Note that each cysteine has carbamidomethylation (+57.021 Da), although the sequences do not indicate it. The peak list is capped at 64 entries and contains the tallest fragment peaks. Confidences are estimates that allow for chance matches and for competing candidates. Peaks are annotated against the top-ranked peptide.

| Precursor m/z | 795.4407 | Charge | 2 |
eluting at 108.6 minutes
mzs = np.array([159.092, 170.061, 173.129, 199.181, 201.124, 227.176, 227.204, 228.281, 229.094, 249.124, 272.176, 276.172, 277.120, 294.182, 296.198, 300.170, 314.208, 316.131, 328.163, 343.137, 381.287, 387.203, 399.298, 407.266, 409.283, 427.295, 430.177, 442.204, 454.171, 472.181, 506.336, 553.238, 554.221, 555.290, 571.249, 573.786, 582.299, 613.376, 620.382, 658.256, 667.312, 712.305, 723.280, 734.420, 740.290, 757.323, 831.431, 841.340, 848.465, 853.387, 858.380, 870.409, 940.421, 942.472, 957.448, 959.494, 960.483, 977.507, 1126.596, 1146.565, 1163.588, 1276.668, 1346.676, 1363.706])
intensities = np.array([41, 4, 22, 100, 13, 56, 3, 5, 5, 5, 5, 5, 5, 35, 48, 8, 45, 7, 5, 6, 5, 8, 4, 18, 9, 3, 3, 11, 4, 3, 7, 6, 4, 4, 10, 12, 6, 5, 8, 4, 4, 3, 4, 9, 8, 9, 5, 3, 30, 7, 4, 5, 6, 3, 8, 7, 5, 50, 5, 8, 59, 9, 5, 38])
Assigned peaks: 294.182 is y2 +FK; 407.266 is y3 +I; 506.336 is y4 +V; 620.382 is y5 +N; 734.420 is y6 +N; 848.465 is y7 +N; 977.507 is y8 +E; 1163.588 is y9 +W; 582.299 is y9²⁺; 1276.668 is y10 +L; 1363.706 is y11 +S; 227.176 is b2 +LI; 314.208 is b3 +S; 427.295 is b4 +L; 613.376 is b5 +W; 276.172 is y2-H2O; 831.431 is y7-NH3; 959.494 is y8-H2O; 960.483 is y8-NH3; 1146.565 is y9-NH3; 573.786 is y9-NH3²⁺; 1346.676 is y11-NH3; 296.198 is b3-H2O; 409.283 is b4-H2O; 199.181 is a2; 399.298 is a4; 173.129 is internal IS-CO; 201.124 is internal IS; 229.094 is internal NN; 272.176 is internal LW-CO; 300.170 is internal LW; 316.131 is internal WE; 328.163 is internal NNV; 343.137 is internal NNN; 387.203 is internal SLW; 442.204 is internal NNNV; 472.181 is internal ENNN; 159.092 is imm. W
Best candidate: LISLWENNNVIFK (confidence 99%)
Modifications: none | Mass error: +3.5 ppm | Bond coverage: 10 of 12 | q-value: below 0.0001

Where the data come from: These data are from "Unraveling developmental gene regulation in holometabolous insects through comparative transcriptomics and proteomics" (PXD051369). The sample material stems from Bombyx mori. Experimental condition: material: whole animal; time: pupa, day 3 post-pupation; stage: pupa. The enzyme used for digestion was trypsin. MS2 spectra: HCD, acquired on Orbitrap Exploris 480.